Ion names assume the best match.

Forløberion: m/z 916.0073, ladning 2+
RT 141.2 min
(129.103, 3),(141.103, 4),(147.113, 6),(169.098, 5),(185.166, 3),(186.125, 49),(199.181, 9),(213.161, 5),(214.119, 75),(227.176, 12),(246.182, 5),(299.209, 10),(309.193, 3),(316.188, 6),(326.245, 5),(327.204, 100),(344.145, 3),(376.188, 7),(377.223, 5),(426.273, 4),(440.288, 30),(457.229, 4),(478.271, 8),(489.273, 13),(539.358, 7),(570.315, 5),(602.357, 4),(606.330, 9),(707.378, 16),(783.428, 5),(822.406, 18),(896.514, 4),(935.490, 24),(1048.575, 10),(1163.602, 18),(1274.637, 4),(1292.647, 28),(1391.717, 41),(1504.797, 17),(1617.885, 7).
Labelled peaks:
ion	m/z
y1 +K	147.113
y2 +V	246.182
y3 +M	377.223
y4 +T	478.271
y6 +GA	606.330
y7 +T	707.378
y8 +D	822.406
y9 +I	935.490
y10 +I	1048.575
y11 +D	1163.602
y12 +E	1292.647
y13 +V	1391.717
y14 +I	1504.797
y15 +L	1617.885
b2 +NV	214.119
b3 +L	327.204
b4 +I	440.288
b5 +V	539.358
b7 +ED	783.428
b8 +I	896.514
y1-H2O	129.103
y12-H2O	1274.637
b3-H2O	309.193
a2	186.125
a3	299.209
int VL-CO	185.166
int LI-CO	199.181
int VL	213.161
int LI	227.176
int VLI	326.245
int VED	344.145
int IVED	457.229
Top hit: NVLIVEDIIDTGATMVK (very high)
Calculated mass: 1829.9809 Da
Precursor mass error: +10.5 ppm
Bond coverage: 14 of 16
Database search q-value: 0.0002
Source protein: Hypoxanthine phosphoribosyltransferase (NEMVEDRAFT_v1g131270, A7STM7)
Species: Nematostella vectensis
Measured neutral mass: 1830.000 Da
Order not fixed by the main ion series: N1-V2, G12-A13

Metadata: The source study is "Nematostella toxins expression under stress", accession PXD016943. Taxon: Nematostella vectensis. The sample: material: whole polyps (3 females pooled); strain: North Carolina population; treatment: control (20 °C, normal conditions). Cleavage enzyme: trypsin. Acquisition: HCD on Q Exactive.